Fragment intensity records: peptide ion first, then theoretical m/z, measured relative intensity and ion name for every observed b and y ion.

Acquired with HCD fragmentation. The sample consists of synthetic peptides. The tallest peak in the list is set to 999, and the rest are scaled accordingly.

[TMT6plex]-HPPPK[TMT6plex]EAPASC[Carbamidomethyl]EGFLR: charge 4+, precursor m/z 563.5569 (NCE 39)
1. 175.1190   180 (y1)
2. 184.1182   20 (b1++)
3. 232.6446   70 (b2++)
4. 281.1710   30 (b3++)
5. 288.2030   60 (y2)
6. 367.2291   999 (b1)
7. 382.2342   270 (b6+++)
8. 391.1867   30 (y6++)
9. 405.9132   320 (b7+++)
10. 435.2714   40 (y3)
11. 438.2641   50 (b8+++)
12. 461.9431   30 (b9+++)
13. 464.2819   80 (b2)
14. 492.2929   360 (y4)
15. 508.3263   40 (b5++)
16. 518.7477   70 (y9++)
17. 572.8476   210 (b6++)
18. 596.6486   20 (y14+++)
19. 608.3661   370 (b7++)
20. 621.3355   200 (y5)
21. 628.9995   20 (y15+++)
22. 658.3874   20 (b4)
23. 692.4111   80 (b9++)
24. 735.9271   30 (b10++)
25. 781.3661   130 (y6)
26. 797.4164   10 (y12++)
27. 845.9429   50 (y13++)
28. 868.3982   210 (y7)
29. 939.4353   110 (y8)
30. 1036.4880   130 (y9)

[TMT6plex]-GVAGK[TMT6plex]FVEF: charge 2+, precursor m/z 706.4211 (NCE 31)
1. 287.1917   100 (b1)
2. 386.2601   160 (b2)
3. 436.2919   150 (b5++)
4. 457.2972   110 (b3)
5. 509.8261   330 (b6++)
6. 514.3187   30 (b4)
7. 559.3604   579 (b7++)
8. 623.8817   999 (b8++)
9. 871.5765   20 (b5)
10. 898.5236   30 (y5)
11. 955.5450   130 (y6)
12. 1018.6450   20 (b6)
13. 1026.5822   220 (y7)
14. 1117.7134   10 (b7)
15. 1125.6505   60 (y8)

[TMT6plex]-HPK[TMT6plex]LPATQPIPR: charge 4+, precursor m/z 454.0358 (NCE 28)
1. 175.1190   20 (y1)
2. 241.6579   120 (y4++)
3. 272.1717   160 (y2)
4. 274.5181   90 (b3+++)
5. 312.2128   270 (b4+++)
6. 344.5637   50 (b5+++)
7. 367.2291   130 (b1)
8. 368.2428   230 (b6+++)
9. 385.2558   30 (y3)
10. 401.9253   160 (b7+++)
11. 411.2735   150 (b3++)
12. 440.2560   20 (y8++)
13. 444.6115   140 (b8+++)
14. 467.8156   559 (b4++)
15. 482.3085   999 (y4)
16. 516.3419   10 (b5++)
17. 551.8605   180 (b6++)
18. 602.3843   180 (b7++)
19. 610.3671   40 (y5)
20. 666.4136   80 (b8++)
21. 711.4148   20 (y6)
22. 879.5047   10 (y8)

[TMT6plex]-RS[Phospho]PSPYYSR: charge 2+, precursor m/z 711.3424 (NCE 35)
1. 175.1190   300 (y1)
2. 262.1510   80 (y2)
3. 386.2713   360 (b1)
4. 425.2143   60 (y3)
5. 499.2389   30 (b6++)
6. 580.7706   40 (b7++)
7. 588.2776   20 (y4)
8. 624.2866   50 (b8++)
9. 685.3304   360 (y5)
10. 869.4152   999 (y7)
11. 997.4706   30 (b6)
12. 1036.4136   40 (y8)

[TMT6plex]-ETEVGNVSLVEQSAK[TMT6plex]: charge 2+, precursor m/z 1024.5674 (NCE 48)
1. 359.2128   939 (b1)
2. 376.2757   330 (y1)
3. 447.3128   180 (y2)
4. 460.2605   539 (b2)
5. 534.3448   140 (y3)
6. 589.3031   999 (b3)
7. 662.4034   50 (y4)
8. 688.3715   220 (b4)
9. 745.3929   260 (b5)
10. 791.4460   30 (y5)
11. 859.4359   330 (b6)
12. 890.5145   10 (y6)
13. 958.5043   60 (b7)
14. 1045.5364   50 (b8)

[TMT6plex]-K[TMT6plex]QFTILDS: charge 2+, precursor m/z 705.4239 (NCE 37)
1. 221.0768   40 (y2)
2. 482.3050   999 (b4++)
3. 538.8470   400 (b5++)
4. 587.4281   50 (b1)
5. 595.3891   120 (b6++)
6. 652.9026   300 (b7++)
7. 715.4867   30 (b2)
8. 862.5551   30 (b3)
9. 963.6028   50 (b4)
10. 1076.6869   10 (b5)

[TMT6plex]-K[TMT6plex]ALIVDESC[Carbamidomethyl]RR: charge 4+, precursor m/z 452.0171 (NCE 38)
1. 166.1137   24 (y2++)
2. 175.1190   500 (y1)
3. 246.1290   24 (y3++)
4. 289.6450   366 (y4++)
5. 294.2177   219 (b1++)
6. 329.7362   256 (b2++)
7. 331.2201   12 (y2)
8. 354.1663   999 (y5++)
9. 386.2783   853 (b3++)
10. 411.6798   37 (y6++)
11. 442.8203   597 (b4++)
12. 461.2140   24 (y7++)
13. 492.3545   134 (b5++)
14. 517.7560   49 (y8++)
15. 544.3165   73 (b10+++)
16. 549.8680   743 (b6++)
17. 574.2980   37 (y9++)
18. 587.4281   37 (b1)
19. 609.8166   49 (y10++)
20. 614.3893   85 (b7++)
21. 657.9053   12 (b8++)
22. 707.3253   24 (y5)
23. 737.9207   24 (b9++)
24. 771.5493   24 (b3)